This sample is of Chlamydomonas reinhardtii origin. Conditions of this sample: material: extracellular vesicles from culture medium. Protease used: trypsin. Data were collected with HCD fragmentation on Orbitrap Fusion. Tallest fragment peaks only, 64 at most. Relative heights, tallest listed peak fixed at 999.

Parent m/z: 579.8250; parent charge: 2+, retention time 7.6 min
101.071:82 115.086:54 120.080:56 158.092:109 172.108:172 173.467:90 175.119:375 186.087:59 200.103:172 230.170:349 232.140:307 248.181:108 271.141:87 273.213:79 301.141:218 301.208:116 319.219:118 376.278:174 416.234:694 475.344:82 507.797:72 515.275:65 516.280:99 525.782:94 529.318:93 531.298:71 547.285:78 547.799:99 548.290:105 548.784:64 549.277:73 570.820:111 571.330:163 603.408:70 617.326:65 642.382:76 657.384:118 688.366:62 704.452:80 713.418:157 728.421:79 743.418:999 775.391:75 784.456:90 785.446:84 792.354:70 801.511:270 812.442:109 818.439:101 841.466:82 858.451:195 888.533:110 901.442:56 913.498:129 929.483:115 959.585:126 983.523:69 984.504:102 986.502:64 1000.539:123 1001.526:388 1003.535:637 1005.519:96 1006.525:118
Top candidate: (+229.16)-ADIQAGQAR 99%
Modifications: a TMT 6/10/11-plex tag on the N-terminus; Formula: C45[13C]4H84N15[15N]O16; Theoretical neutral mass: 1157.6356 Da; Mass error: -0.1 ppm; Bond coverage: 8 of 8
Annotated peaks: [(101.071, "imm Q"), (158.092, "y1-NH3"), (175.119, "y1"), (230.170, "intact tag"), (273.213, "a1"), (301.208, "b1"), (416.234, "b2"), (529.318, "b3"), (570.820, "precursor-H2O++"), (657.384, "b4"), (728.421, "b5"), (743.418, "y7"), (785.446, "b6"), (858.451, "y8"), (913.498, "b7")]